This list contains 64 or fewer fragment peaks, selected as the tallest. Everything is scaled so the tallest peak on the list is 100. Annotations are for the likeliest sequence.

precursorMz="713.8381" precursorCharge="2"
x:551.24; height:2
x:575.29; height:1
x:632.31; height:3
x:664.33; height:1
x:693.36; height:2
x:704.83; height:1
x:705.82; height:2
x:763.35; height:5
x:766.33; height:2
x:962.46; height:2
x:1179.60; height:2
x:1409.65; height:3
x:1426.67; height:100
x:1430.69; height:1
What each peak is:
- 575.29: y6
- 632.31: y7 +G
- 763.35: y8 +M
- 551.24: b5
- 664.33: b6 +I
- 704.83: parent-H2O++
- 1426.67: parent
Top hit: KGDSYIMGSAANGR [90%]
PTMs: none | Molecular formula: C58H95N19O21S | Share of listed intensity explained: 90% | Bonds covered: 4 of 13 | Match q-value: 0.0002 | Species: Akkermansia muciniphila | Neutral mass: 1425.662 Da | Cleavage: one end was not made by the enzyme | Order taken from the database: K1-Y5, S9-R14

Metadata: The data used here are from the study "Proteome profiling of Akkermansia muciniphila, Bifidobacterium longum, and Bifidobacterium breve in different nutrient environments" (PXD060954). Organism of origin: Akkermansia muciniphila ATCC BAA-835. Experimental condition: strain: ATCC BAA-835; treatment: monoculture; medium: BHI base medium; material: cell pellet; time: 24 h. Digestion of the proteins employed trypsin. The instrument in this experiment was timsTOF Pro.